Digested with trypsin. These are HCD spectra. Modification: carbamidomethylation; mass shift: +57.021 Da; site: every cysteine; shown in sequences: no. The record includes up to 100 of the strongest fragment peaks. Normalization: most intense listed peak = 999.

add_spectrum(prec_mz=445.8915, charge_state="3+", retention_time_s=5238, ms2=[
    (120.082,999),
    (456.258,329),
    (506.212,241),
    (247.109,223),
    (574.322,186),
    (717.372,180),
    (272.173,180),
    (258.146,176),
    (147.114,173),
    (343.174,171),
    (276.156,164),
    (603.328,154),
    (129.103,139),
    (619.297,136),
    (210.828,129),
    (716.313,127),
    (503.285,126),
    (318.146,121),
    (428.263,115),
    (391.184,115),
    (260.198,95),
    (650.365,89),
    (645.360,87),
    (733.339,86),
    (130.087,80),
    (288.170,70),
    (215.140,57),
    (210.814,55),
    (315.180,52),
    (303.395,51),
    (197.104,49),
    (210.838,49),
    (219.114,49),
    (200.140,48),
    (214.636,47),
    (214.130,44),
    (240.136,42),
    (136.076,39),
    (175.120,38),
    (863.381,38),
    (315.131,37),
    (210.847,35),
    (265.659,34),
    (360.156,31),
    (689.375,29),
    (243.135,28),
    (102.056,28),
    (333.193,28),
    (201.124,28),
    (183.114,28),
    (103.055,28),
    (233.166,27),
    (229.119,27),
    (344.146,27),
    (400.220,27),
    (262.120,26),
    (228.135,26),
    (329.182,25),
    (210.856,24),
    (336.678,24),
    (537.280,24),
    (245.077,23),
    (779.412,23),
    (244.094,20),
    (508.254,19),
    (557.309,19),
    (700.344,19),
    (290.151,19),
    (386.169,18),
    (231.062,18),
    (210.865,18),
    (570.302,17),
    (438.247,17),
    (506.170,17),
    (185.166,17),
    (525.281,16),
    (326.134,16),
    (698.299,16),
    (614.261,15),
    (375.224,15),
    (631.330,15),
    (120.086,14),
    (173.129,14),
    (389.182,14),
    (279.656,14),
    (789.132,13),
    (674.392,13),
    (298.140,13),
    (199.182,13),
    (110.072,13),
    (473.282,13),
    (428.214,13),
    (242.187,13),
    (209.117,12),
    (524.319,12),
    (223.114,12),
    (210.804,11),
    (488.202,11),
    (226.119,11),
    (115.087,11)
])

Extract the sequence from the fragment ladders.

The precursor sits at m/z 445.8915 with charge 3+, so the neutral mass is 1334.653 Da.

y ladder (C-terminus first), start = water + proton (19.018):
y1 147.114: +128.096 = K
y2 276.156: +129.042 = E
y3 391.184: +115.028 = D
y4 506.212: +115.028 = D
y5 619.297: +113.085 = L/I
y6 733.339: +114.042 = N
From the final y ion to the full peptide (MH+): 602.32 = a gap of unknown composition

The b series goes from the N-terminus, and its starting value is a proton (1.007):
b2 214.130: +213.123 = a gap (could be G + R, or N + V, in either order)
b3 343.174: +129.044 = E
b4 456.258: +113.084 = L/I
b5 603.328: +147.070 = F
b6 717.372: +114.044 = N

Combined: <213.123>ELFNLDDEK. These steps give only the mass of each gap. Any L could be I.

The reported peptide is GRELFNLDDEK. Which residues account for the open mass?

The gap of 213.123 is GR, calculated 213.123.
Its calculated mass is 1334.647 Da, and the precursor gives 1334.653.

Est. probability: 99%
Interpreted peaks: [(102.056, "imm(E)"), (120.082, "imm(F)"), (129.103, "y1-H2O"), (130.087, "y1-NH3"), (147.114, "y1"), (197.104, "b2-NH3"), (200.140, "internal NL-CO"), (201.124, "internal LD-CO"), (214.130, "b2"), (215.140, "internal EL-CO"), (228.135, "internal NL"), (229.119, "internal LD"), (231.062, "internal DD"), (243.135, "internal EL"), (245.077, "internal DE"), (258.146, "y2-H2O"), (262.120, "internal FN"), (276.156, "y2"), (315.180, "a3"), (343.174, "b3"), (344.146, "internal LDD"), (391.184, "y3"), (428.263, "a4"), (438.247, "b4-H2O"), (456.258, "b4"), (488.202, "y4-H2O"), (506.212, "y4"), (603.328, "b5"), (619.297, "y5"), (689.375, "a6"), (700.344, "b6-NH3"), (716.313, "y6-NH3"), (717.372, "b6"), (733.339, "y6"), (863.381, "y7-NH3")]